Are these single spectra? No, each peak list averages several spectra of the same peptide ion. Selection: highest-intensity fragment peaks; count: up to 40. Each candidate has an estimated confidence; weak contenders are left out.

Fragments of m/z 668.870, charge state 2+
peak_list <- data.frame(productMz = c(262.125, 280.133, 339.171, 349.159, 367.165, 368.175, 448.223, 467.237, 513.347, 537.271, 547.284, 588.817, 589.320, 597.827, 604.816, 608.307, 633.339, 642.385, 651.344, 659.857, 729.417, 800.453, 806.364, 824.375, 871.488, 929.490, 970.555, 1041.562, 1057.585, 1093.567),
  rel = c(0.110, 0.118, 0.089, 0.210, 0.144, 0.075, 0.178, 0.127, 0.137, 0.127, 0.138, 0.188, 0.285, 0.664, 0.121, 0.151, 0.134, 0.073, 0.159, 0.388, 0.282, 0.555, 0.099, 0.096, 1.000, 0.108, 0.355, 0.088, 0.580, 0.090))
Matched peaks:
262.125  b3-18
280.133  b3
339.171  b8-18^2
349.159  b4-18
367.165  b4
448.223  b5-18
513.347  y4
537.271  b6
547.284  b11^2
588.817  y11-18^2
589.320  y11-17^2
597.827  y11^2
608.307  b7
633.339  y12^2
642.385  y5
659.857  prec-18^2
729.417  y6
800.453  y7
806.364  b9-18
824.375  b9
871.488  y8
970.555  y9
1057.585  y10
1093.567  b11
Call: AAHSVAASELRPK (99%)
Elemental formula: C57H97N19O18; Calculated monoisotopic mass: 1335.7259 Da

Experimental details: The sample comes from Zea mays. Fragment ions were generated by CID.